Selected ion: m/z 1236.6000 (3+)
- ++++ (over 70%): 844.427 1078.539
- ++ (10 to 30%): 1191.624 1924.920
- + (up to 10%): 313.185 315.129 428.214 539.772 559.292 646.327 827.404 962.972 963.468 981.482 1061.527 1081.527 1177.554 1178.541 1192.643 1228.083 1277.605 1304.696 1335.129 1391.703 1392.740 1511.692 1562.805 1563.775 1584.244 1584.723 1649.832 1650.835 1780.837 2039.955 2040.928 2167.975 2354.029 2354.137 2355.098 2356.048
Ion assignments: 559.29 y5 | 646.33 y6 +S | 844.43 y8 +PT | 981.48 y9 +H | 1078.54 y10 +P | 539.77 y10^2 | 1191.62 y11 +L | 1304.70 y12 +L | 1562.81 y15 +GNS | 1649.83 y16 +S | 1924.92 y19 +GSM | 962.97 y19^2 | 2039.96 y20 +D | 1177.55 y22^2 +WQ | 1277.61 y24^2 +TV | 1584.24 y31^2 | 313.19 b3 +LAQ | 428.21 b4 +D | 827.40 y8-NH3 | 963.47 y9-H2O | 1061.53 y10-NH3 | 1650.84 b16-H2O | 2040.93 b20-H2O | 315.13 int(AQD)
Call: LAQDLGNGGTINTVWQDGSMSGNSLLPHPTSGNNVR
Confidence: fairly confident
Lower-ranked matches: n/a
Matched intensity: 86% | Observed mass: 3706.778 Da

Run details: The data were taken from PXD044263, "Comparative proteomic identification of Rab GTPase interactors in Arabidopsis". Organism(s): Arabidopsis thaliana. Protease: trypsin. These spectra were measured on Q Exactive.